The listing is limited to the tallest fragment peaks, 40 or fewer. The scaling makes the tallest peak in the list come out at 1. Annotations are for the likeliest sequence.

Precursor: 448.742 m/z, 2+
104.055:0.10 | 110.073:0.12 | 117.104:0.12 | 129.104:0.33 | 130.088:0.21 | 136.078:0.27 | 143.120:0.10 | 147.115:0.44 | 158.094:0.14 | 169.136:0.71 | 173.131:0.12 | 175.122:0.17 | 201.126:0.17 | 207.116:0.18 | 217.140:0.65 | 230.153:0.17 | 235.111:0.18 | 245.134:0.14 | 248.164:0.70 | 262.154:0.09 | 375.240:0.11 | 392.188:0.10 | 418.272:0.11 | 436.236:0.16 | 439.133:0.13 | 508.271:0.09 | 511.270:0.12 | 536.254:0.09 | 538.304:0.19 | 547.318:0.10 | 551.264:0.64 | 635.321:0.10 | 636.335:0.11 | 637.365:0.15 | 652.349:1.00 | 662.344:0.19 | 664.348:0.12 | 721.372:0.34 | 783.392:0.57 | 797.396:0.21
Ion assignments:
| m/z | ion |
|---|---|
| 175.12 | y1 |
| 262.15 | y2 |
| 375.24 | y3 |
| 538.30 | y4 |
| 652.35 | y5 |
| 783.39 | y6 |
| 245.13 | b2 |
| 158.09 | y1-17 |
| 217.14 | a2 |
| 104.06 | imm. M |
| 136.08 | imm. Y |
Candidate: IMNYLSR (very high, 99%)
Mods: none; Molecular formula: C39H65N11O11S; Monoisotopic mass: 895.4586 Da; Intensity explained: 35%; Bonds covered: 6 of 6; Protein match: RNA-binding transcriptional accessory protein (CKN69_05935, A0A2R8A344); Taxon: Carnobacterium divergens; Observed mass: 895.469 Da

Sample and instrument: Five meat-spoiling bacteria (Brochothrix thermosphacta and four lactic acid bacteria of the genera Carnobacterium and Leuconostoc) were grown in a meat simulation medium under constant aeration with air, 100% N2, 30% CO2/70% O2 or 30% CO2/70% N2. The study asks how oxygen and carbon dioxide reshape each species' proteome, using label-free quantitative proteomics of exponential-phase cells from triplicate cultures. Digest: trypsin. Instrument = Q Exactive HF-X; fragmentation = HCD.